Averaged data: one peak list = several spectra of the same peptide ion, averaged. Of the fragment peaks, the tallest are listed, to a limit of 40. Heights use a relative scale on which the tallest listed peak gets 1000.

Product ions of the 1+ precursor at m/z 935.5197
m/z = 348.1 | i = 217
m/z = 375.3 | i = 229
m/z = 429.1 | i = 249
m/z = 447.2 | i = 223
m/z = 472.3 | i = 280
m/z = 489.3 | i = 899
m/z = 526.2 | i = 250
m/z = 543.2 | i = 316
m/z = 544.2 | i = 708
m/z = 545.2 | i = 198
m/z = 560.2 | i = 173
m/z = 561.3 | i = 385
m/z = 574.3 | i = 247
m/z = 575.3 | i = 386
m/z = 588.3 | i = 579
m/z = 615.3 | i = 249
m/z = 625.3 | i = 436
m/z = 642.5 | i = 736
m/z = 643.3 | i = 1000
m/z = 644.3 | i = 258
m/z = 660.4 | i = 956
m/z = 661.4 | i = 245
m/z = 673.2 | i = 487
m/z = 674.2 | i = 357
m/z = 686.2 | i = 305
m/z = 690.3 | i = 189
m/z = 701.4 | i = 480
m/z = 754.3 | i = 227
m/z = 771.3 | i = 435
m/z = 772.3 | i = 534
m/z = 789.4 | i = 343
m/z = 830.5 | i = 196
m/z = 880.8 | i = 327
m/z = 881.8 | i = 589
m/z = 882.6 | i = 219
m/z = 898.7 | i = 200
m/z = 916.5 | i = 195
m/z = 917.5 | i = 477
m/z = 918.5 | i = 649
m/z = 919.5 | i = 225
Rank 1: SFLVNVEK (almost certain)
Mods: none
Intensity explained: 47%
Cleavages seen: 6 of 7
Protein match: Formate dehydrogenase-O major subunit (fdoG, P32176)
Protein positions: 1008-1015
Ion assignments: b3 = 348.1 | y3 = 375.3 | b4 = 447.2 | y4 = 489.3 | b5-H2O = 543.2 | b5 = 561.3 | y5 = 588.3 | b6-H2O = 642.5 | b6 = 660.4 | b6 M+1 = 661.4 | y6 = 701.4 | b7-H2O = 771.3 | b7 = 789.4 | y7-H2O = 830.5 | precursor-H2O = 917.5 | precursor-NH3 = 918.5

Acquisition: Species: Escherichia coli. Peptides were fragmented with CID. Fragment masses are of low resolution, good to about 0.5 m/z.